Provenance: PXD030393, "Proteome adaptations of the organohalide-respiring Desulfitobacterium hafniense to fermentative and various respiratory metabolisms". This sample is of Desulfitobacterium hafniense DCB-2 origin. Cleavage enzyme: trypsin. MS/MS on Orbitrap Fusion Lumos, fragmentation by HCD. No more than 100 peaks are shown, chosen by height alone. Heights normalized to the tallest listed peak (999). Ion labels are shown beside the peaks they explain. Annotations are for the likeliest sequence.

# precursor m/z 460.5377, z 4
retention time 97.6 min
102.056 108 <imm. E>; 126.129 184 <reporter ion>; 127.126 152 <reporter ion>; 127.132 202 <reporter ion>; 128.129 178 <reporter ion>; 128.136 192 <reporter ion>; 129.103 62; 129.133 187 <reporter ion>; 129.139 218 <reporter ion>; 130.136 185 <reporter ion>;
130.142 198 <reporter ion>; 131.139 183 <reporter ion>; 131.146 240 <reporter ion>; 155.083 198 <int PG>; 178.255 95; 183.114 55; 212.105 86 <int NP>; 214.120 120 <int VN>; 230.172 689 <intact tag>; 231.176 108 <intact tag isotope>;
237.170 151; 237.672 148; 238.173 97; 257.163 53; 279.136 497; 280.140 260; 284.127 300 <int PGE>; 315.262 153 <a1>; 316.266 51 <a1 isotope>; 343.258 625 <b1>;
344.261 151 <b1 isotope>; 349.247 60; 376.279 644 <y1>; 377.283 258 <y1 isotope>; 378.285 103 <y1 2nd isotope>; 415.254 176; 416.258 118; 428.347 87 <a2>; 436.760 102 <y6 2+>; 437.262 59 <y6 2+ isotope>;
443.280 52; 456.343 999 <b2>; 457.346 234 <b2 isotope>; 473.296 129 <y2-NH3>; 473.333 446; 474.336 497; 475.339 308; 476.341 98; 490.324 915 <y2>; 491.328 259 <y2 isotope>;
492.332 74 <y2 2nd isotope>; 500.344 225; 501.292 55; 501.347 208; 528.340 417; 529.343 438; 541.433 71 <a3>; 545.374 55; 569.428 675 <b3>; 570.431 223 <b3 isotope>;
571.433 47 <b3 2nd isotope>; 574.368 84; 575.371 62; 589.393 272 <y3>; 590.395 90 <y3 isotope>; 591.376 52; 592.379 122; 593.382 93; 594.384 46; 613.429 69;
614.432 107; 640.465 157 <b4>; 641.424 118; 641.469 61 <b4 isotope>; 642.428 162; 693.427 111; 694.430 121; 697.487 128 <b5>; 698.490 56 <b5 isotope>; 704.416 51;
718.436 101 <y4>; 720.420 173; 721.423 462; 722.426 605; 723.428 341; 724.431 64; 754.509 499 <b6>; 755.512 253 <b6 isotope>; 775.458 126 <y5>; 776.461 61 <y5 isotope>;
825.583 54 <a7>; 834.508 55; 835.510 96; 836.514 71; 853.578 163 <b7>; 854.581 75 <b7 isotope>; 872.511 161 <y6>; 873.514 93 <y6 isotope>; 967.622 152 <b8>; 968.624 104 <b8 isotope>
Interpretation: (tmt)-LLLAGGVNPGEVNK(tmt)
Probability: 99%
Elemental formula: C77[13C]8H145N19[15N]2O23 | Share of listed intensity explained: 61% | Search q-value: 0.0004 | Organism: Desulfitobacterium hafniense | Precursor neutral mass: 1838.122 Da | Residues whose order the peaks leave open: none